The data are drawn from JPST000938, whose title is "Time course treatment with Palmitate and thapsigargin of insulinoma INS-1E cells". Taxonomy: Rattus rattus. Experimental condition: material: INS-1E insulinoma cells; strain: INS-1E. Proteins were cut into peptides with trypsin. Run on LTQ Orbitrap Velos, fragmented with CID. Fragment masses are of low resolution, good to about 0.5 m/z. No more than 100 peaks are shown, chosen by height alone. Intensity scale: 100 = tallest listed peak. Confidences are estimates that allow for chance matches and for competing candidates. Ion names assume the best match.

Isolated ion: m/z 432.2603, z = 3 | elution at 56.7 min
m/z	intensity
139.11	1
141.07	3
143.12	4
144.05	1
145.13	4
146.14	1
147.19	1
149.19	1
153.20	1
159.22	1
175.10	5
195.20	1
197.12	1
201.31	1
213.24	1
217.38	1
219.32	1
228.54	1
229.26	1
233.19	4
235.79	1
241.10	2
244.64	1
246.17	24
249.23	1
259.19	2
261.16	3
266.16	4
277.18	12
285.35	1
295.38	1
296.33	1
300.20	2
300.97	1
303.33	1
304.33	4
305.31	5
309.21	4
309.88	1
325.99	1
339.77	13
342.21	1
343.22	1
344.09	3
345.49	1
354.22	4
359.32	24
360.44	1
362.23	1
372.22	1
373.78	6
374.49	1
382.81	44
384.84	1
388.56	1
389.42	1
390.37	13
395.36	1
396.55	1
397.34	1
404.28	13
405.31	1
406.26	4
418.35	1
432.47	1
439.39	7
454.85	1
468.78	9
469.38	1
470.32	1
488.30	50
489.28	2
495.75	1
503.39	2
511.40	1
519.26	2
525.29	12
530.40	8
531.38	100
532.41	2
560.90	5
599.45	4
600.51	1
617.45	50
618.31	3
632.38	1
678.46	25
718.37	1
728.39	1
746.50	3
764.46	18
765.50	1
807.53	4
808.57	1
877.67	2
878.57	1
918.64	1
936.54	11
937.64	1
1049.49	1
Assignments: 175.10 y1, 246.17 y2, 300.20 y5-18(2+), 309.21 y5(2+), 339.77 b3(2+), 359.32 y3, 360.44 y3 M+1, 373.78 y6-18(2+), 382.81 y6(2+), 390.37 a1, 404.28 b4(2+), 439.39 y7(2+), 468.78 b5(2+), 488.30 y4, 489.28 y4 M+1, 525.29 b6(2+), 531.38 b2, 532.41 b2 M+1, 560.90 b7(2+), 617.45 y5, 618.31 y5 M+1, 678.46 b3, 764.46 y6, 765.50 y6 M+1, 807.53 b4, 808.57 b4 M+1, 936.54 b5, 937.64 b5 M+1
Peptide candidates:
1) (itraq8)-LLFEELAR	secure, 99%
Modifications: an iTRAQ 8-plex tag on the N-terminus
Precursor mass error: -0.7 ppm
Explained intensity: 80%
Bonds covered: 7 of 7
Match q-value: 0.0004
Precursor neutral mass: 1293.759 Da